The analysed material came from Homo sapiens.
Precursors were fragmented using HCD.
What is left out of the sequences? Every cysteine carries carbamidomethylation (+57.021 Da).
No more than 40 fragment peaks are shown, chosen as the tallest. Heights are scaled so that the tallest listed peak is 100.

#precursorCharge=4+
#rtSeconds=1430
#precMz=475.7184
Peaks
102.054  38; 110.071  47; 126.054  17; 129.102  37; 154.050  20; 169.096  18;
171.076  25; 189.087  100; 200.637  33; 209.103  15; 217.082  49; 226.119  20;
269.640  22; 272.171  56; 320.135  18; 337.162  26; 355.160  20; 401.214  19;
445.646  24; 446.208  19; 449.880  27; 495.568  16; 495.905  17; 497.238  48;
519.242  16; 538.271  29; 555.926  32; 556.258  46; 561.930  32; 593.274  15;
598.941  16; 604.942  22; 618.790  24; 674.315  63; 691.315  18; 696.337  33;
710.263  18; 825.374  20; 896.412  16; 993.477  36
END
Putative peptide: SEQAHPQEPAESAHEPR [secure, 99%]
PTMs: none
Error: -3.3 ppm
Protein match: A-kinase anchor protein 12 (AKAP12, Q02952)
Protein positions: 353-369
Ions assigned: 189.087 [a2], 674.315 [y12 2+], 272.171 [y2], 217.082 [b2], 497.238 [y9 2+], 110.071 [immonium H], 102.054 [immonium E], 993.477 [y9], 696.337 [y6], 561.930 [y15 3+], 538.271 [y4], 449.880 [y12 3+], 337.162 [QAH internal], 604.942 [y16 3+], 269.640 [y4 2+], 825.374 [y7], 226.119 [PQ internal], 355.160 [PQE internal], 401.214 [y3], 169.096 [PA internal], 495.905 [y13 3+ M+1], 495.568 [y13 3+], 519.242 [y14 3+], 896.412 [y8], 209.103 [AH internal]